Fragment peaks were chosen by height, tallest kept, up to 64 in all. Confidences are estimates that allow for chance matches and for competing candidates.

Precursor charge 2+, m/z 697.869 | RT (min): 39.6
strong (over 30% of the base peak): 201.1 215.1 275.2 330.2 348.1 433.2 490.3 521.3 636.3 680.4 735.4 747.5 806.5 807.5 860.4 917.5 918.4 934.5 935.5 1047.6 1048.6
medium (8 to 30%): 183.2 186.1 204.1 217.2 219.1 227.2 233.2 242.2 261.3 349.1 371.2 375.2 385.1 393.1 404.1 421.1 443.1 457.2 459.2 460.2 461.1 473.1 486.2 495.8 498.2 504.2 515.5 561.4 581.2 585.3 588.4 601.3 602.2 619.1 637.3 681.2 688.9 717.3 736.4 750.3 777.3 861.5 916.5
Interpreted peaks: 204.1 y2+, 275.2 y3+, 521.3 y5+, 636.3 y6+, 735.4 y7+, 806.5 y8+, 934.5 y9+, 1047.6 y10+, 201.1 b2+, 348.1 b3+, 186.1 y2-H2O+, 916.5 y9-H2O+, 183.2 b2-H2O+, 330.2 b3-H2O+, 443.1 b4-H2O+, 433.2 a4+, 561.4 a5+, 688.9 prec-H2O++, 637.3 y6+ 13C, 736.4 y7+ 13C, 807.5 y8+ 13C, 1048.6 y10+ 13C
Proposed sequence: EAFLQAVDFVAGK (high, 99%)
PTMs: none | Calculated mass: 1393.7242 Da | Intensity explained: 45% | Bonds covered: 9 of 12 | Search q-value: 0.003

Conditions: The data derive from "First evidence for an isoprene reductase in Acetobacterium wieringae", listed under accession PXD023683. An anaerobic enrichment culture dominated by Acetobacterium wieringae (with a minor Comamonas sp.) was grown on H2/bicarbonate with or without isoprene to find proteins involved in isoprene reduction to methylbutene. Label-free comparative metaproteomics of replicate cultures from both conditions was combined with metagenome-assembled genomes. Recorded for this sample: organism: enrichment culture (Acetobacterium wieringae and Comamonas sp.); material: cells; medium: H2/bicarbonate minimal medium; treatment: no isoprene; time: 10 days. Peptides were produced with trypsin as the protease. MS/MS on Orbitrap Fusion Lumos, fragmentation by HCD. Fragments were measured at unit resolution, so match them within 0.5 m/z.